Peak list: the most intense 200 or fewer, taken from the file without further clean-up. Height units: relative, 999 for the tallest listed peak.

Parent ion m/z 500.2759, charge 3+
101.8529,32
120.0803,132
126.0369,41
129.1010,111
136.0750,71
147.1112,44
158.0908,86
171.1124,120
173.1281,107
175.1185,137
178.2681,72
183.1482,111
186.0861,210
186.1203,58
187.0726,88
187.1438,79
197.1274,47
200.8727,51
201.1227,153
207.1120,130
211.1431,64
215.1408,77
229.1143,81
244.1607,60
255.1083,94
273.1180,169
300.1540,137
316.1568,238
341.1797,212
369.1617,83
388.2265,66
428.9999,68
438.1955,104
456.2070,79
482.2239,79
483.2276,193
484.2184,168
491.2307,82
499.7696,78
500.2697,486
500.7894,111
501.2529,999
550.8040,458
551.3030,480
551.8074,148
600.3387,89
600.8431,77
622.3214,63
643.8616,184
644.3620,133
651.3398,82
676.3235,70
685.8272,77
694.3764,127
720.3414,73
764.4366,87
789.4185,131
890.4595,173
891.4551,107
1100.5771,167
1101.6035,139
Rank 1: LGEVPLTLEDKER
Chance of being right: 0.99
Theoretical neutral mass: 1497.8039 Da; Error: +1.3 ppm; Cleavages seen: 7 of 12; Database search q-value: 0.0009
Ions assigned: 551.3030 -> y9^2+ iso1 | 550.8040 -> y9^2+ | 890.4595 -> y7 | 1100.5771 -> y9 | 551.8074 -> y9^2+ iso2 | 300.1540 -> b3 | 175.1185 -> y1 | 789.4185 -> y6 | 171.1124 -> b2 | 891.4551 -> y7 iso1 | 600.3387 -> y10^2+ | 158.0908 -> y1-NH3 | 600.8431 -> y10^2+ iso1 | 676.3235 -> y5

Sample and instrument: Yeast (Saccharomyces cerevisiae) strains expressing HA-tagged Tom40 or a Tom40-18 variant were compared with a pdr5-deletion strain carrying the empty p426-ADH vector, four replicates each. The design likely probes proteins associated with the mitochondrial outer membrane translocase Tom40. The sample: organism: Saccharomyces cerevisiae. The digesting enzyme was trypsin. The experiment used HCD for fragmentation.